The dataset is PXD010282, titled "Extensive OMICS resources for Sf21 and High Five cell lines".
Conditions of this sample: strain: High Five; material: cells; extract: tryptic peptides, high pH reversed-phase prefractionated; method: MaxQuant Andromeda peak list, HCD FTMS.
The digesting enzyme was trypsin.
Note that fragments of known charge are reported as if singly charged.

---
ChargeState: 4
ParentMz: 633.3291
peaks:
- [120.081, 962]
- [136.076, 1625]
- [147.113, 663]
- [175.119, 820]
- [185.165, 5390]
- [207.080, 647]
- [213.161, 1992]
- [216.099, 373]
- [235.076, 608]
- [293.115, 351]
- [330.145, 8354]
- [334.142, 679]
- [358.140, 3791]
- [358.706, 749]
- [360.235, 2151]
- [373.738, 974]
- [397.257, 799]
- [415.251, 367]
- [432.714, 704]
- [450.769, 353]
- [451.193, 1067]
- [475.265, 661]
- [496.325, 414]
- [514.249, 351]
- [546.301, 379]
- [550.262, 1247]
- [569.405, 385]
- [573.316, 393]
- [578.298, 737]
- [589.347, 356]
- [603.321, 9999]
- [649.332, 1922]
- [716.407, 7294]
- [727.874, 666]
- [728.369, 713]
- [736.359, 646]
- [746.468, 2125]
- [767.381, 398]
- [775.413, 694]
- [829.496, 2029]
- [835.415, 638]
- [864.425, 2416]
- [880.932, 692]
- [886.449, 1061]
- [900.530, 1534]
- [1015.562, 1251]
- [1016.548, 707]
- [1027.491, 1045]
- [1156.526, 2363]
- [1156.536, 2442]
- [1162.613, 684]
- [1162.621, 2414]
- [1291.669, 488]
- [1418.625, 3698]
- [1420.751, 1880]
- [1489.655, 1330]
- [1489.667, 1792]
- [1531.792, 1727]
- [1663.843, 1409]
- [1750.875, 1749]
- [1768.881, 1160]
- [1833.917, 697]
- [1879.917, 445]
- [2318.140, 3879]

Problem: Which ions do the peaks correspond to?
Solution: y1+ +R at 175.119 | y3+ +GK at 360.235 | y4+ +D at 475.265 | y5+ +A at 546.301 | y6+ +G at 603.321 | y7+ +L at 716.407 | y7++ at 358.706 | y8+ +L at 829.496 | y8++ at 415.251 | y9+ +A at 900.530 | y9++ at 450.769 | y10+ +D at 1015.562 | y11+ +F at 1162.621 | y12+ +E at 1291.669 | y13++ +Y at 727.874 | y15++ +SQ at 835.415 | y16+ +V at 1768.881 | y21+ at 2318.140 | b2+ +VL at 213.161 | y16-H2O+ at 1750.875 | a2+ at 185.165 | int. SQ at 216.099 | int. YE at 293.115 | int. FDA at 334.142 | int. PTDH at 451.193 | int. PTDHV at 550.262 | int. PTDHVV at 649.332 | imm(F) at 120.081 | imm(Y) at 136.076 | y13++ 13C at 728.369

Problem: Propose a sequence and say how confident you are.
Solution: VLPTDHVVSQYEFDALLGADGKR [0.99]

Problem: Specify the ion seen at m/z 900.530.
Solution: At m/z 900.530 the ion is y9+, which denotes the last 9 residues (ALLGADGKR), charge 1+.